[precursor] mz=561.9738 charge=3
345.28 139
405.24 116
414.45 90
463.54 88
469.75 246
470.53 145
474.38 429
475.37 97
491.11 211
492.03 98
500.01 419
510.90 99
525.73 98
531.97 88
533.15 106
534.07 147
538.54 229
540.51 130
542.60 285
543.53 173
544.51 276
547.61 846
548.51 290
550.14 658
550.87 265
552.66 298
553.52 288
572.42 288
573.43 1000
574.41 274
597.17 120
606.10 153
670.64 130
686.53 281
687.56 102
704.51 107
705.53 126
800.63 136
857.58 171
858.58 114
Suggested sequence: SSPNSVAGALAGVLRER
Match confidence: 0.45
Runners-up: n/a
Measured neutral mass: 1682.900 Da
Marked peaks: b13-18(2+) = 547.61, b6 = 572.42, y4 = 573.43, y4 iso1 = 574.41, y7 = 800.63

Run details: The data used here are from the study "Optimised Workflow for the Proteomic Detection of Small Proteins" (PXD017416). In terms of species, the sample is from Bacillus subtilis subsp. subtilis str. 168. Cleaved with trypsin. Fragmentation: CID. Expect fragment mass errors of up to 0.5 m/z.